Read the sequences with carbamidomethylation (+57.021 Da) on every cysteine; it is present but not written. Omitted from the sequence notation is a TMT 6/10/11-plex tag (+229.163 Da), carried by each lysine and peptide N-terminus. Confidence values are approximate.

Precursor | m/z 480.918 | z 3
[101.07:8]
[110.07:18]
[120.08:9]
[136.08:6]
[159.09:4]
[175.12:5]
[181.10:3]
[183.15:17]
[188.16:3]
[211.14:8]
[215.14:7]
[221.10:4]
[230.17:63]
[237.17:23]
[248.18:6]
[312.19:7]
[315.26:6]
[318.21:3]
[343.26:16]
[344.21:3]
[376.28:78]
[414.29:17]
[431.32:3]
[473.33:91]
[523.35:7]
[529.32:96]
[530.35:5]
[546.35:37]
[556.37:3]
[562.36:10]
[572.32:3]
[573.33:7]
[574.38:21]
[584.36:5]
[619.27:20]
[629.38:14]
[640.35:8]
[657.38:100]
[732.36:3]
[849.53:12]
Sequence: NCDLM(ox)WK
Certainty: confident
Modifications: oxidation on M5
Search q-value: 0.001
Protein: Dihydropteridine reductase (QDPR, P09417)
Residues: 103-109
Taxon: Homo sapiens
Measured neutral mass: 1439.732 Da
Fragment matches:
376.28  y1
562.36  y2
344.21  b1
619.27  b3
732.36  b4
159.09  Imm-W
230.17  cleaved tag

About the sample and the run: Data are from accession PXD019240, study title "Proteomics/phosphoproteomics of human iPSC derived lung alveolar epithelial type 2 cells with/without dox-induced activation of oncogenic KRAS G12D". Sample from Homo sapiens. Enzymatic digestion was performed using trypsin. MS/MS acquired on Q Exactive HF-X. Fragment peaks have been charge-reduced to 1+ wherever their charge could be determined.